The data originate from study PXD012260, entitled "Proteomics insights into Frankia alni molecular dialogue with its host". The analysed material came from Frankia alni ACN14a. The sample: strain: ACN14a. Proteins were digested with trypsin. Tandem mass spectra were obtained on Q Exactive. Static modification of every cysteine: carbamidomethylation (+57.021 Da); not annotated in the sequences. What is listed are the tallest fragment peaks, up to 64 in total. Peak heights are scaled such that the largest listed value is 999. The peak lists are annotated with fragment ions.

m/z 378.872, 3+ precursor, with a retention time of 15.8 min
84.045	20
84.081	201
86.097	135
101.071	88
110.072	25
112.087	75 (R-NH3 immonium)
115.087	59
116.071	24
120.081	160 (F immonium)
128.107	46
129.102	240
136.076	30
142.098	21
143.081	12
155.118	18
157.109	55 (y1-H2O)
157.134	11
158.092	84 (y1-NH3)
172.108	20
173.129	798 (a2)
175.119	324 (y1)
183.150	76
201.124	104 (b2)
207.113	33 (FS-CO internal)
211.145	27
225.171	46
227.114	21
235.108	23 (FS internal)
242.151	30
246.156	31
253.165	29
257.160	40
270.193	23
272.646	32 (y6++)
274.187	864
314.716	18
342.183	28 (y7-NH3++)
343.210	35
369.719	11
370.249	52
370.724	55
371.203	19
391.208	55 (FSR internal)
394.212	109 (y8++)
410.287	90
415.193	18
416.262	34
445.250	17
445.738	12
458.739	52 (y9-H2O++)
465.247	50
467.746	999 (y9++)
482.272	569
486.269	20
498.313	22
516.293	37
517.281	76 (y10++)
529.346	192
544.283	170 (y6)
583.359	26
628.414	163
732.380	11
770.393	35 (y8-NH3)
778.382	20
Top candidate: TVFSRPGGGTR
Chance of being right: 99%
Other candidates: none close
Modified residues: none; Calculated mass: 1133.5942 Da; Measured neutral mass: 1133.594 Da